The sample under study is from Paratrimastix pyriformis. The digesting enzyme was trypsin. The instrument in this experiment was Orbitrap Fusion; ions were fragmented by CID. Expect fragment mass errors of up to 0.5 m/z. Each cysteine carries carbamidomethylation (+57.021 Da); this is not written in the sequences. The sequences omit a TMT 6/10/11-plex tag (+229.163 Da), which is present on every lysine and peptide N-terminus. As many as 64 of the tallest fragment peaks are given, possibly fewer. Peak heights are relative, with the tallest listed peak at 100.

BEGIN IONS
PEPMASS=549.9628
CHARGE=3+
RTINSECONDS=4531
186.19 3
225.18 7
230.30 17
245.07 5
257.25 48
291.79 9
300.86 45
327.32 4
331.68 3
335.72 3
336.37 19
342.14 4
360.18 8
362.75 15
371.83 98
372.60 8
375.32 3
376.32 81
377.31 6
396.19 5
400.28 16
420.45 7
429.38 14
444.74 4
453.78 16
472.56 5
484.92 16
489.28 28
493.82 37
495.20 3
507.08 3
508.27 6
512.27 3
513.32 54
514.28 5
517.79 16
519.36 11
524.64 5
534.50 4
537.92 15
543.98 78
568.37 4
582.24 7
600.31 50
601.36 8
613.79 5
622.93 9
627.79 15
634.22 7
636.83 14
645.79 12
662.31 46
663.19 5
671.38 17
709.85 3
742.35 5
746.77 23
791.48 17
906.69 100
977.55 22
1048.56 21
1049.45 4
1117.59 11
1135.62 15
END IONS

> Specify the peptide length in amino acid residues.
A total of 11 residues.

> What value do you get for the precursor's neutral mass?
1646.867 Da; that is (m/z − 1.00728) times 3.

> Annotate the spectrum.
376.32 y1; 513.32 y2; 257.25 y2++; 600.31 y3; 300.86 y3++; 671.38 y4; 336.37 y4++; 742.35 y5; 371.83 y5++; 429.38 y6++; 493.82 y7++; 400.28 b2; 662.31 b4; 791.48 b5; 396.19 b5++; 453.78 b6++; 977.55 b7; 489.28 b7++; 1048.56 b8; 1135.62 b9; 568.37 b9++; 636.83 b10++; 362.75 y5-H2O++; 484.92 y7-H2O++; 444.74 b6-H2O++; 1117.59 b9-H2O; 627.79 b10-H2O++; 519.36 a3; 543.98 parent-H2O+++; 377.31 y1 iso1; 514.28 y2 iso1; 601.36 y3 iso1; 663.19 b4 iso1; 1049.45 b8 iso1

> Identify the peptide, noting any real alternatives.
GLFDEDAASHK
P(correct): 0.99

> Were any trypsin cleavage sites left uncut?
Count: 0.

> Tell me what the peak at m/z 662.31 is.
Ion: b4. m/z: 662.31. Corresponds to the first 4 residues (GLFD), charge 1+.

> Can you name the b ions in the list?
b2, b4, b5, b6, b7, b8, b9 and b10.

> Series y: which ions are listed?
y1, y2, y3, y4, y5, y6 and y7.